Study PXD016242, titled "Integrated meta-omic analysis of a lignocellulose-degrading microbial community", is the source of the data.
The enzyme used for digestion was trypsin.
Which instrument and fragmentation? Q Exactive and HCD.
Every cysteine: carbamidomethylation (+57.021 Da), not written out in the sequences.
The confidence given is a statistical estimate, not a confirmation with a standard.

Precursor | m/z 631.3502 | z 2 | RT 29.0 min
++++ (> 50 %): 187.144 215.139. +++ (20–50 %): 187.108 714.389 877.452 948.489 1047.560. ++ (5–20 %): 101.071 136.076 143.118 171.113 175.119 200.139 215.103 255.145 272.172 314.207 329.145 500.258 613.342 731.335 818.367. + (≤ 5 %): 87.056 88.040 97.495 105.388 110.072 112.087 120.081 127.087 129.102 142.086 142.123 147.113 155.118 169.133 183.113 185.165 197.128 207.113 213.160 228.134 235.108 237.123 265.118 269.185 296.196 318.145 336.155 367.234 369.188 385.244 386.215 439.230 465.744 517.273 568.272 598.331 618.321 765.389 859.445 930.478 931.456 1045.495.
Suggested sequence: TLVAYTLNNPR - 0.99
PTMs: none
Precursor error: +2.5 ppm
Explained intensity: 80%
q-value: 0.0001
Species: Coprothermobacter proteolyticus
Stretches of unproven order: T1-L2
Fragment annotation: 87.056 is immonium N; 112.087 is immonium R-NH3; 136.076 is immonium Y; 143.118 is internal-VA-CO; 171.113 is internal-VA; 175.119 is y1; 185.165 is internal-LV-CO; 187.144 is a2; 197.128 is b2-H2O; 200.139 is internal-LN-CO; 207.113 is internal-AY-CO; 213.160 is internal-LV; 215.139 is b2; 228.134 is internal-LN; 235.108 is internal-AY; 237.123 is internal-YT-CO; 255.145 is y2-NH3; 265.118 is internal-YT; 272.172 is y2; 296.196 is b3-H2O; 314.207 is b3; 318.145 is internal-AYT-H2O; 336.155 is internal-AYT; 367.234 is b4-H2O; 369.188 is y3-NH3; 385.244 is b4; 386.215 is y3; 439.230 is y7 2+; 465.744 is y8-H2O 2+; 500.258 is y4; 613.342 is y5; 714.389 is y6; 877.452 is y7; 930.478 is y8-H2O; 931.456 is y8-NH3; 948.489 is y8; 1047.560 is y9
Probably mixed in: DVNLSYEYTR [z=2] - 215.103 is b2; 329.145 is b3; 568.272 is y4; 731.335 is y5; 818.367 is y6; 1045.495 is y8